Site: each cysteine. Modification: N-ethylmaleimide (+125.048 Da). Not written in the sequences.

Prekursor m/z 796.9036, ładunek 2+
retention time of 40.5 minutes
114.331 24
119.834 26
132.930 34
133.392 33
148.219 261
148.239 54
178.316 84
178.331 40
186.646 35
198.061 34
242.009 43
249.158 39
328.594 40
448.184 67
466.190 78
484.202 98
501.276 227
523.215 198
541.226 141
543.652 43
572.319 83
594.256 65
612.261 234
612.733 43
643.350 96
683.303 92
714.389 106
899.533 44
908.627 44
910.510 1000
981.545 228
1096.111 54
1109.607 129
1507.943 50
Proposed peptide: (-17.03)-QAAETGAAPVAAAPTQR - very high, 99%
Molecular formula: C67H109N21O24 | Precursor mass error: -1.7 ppm | Explained intensity: 72% | Backbone bonds with an ion: 8 of 16 | Precursor neutral mass: 1591.793 Da
What each peak is: 910.51 y9; 612.26 b7; 981.55 y10; 501.28 y4; 523.22 b6-H2O; 541.23 b6; 1109.61 y12; 714.39 y7; 484.20 b5; 643.35 y6; 683.30 b8; 572.32 y5; 466.19 b5-H2O; 594.26 b7-H2O

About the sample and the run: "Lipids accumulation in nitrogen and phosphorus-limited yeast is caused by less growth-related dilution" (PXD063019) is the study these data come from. Species listed for the study: Yarrowia lipolytica and Rhodotorula toruloides. Sample conditions: strain: IFO0880; material: cells; method: label-free data-dependent acquisition, Orbitrap Fusion Lumos. The peptides come from proteins digested with trypsin. Peptide fragmentation: HCD.